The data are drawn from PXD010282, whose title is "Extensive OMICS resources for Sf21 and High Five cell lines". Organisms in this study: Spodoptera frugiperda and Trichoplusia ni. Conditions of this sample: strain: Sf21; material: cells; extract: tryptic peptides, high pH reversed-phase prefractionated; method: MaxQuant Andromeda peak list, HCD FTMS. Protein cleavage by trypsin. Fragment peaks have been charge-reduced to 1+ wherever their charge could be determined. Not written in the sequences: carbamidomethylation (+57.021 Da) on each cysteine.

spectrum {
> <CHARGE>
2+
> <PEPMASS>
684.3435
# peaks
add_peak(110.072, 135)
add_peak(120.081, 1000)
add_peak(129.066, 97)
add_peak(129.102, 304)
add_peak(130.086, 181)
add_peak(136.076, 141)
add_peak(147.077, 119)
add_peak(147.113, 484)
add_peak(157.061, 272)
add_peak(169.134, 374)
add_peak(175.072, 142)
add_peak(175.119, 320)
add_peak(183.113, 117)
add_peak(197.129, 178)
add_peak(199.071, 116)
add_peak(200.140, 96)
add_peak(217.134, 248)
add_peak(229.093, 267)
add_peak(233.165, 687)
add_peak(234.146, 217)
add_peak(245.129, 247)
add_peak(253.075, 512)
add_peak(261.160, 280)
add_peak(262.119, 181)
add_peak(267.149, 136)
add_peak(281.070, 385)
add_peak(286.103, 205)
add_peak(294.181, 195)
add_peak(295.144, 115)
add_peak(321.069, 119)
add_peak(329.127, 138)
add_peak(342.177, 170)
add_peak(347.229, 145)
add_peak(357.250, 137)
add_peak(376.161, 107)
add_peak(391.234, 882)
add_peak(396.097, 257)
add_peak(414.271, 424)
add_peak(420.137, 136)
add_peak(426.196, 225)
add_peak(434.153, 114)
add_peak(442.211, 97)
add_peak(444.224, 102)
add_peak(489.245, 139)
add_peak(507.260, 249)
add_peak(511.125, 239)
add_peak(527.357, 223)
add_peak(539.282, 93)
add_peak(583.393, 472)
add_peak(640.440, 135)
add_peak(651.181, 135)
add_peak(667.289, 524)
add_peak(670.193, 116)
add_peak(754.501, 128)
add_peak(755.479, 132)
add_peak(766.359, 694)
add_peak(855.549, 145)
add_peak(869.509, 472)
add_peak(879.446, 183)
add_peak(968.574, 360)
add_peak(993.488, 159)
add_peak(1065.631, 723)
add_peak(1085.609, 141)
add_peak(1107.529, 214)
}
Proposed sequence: IFNNIVCCISK
Confidence: high
Other possibilities: n/a
Error: -0.9 ppm
Bonds covered: 9 of 10
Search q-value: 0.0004
Marked peaks:
- imm(F), 120.08
- y6, 766.36
- a2, 233.17
- y5, 667.29
- y1, 147.11
- y1-18, 129.10
- b2, 261.16
- y4, 507.26
- y2, 234.15
- y9, 1107.53
- y7, 879.45
- y1-17, 130.09
- internal NNI, 342.18
- y8, 993.49
- y3, 347.23
- b4, 489.25
- internal VCC, 420.14
- internal CCI, 434.15
- internal FNN, 376.16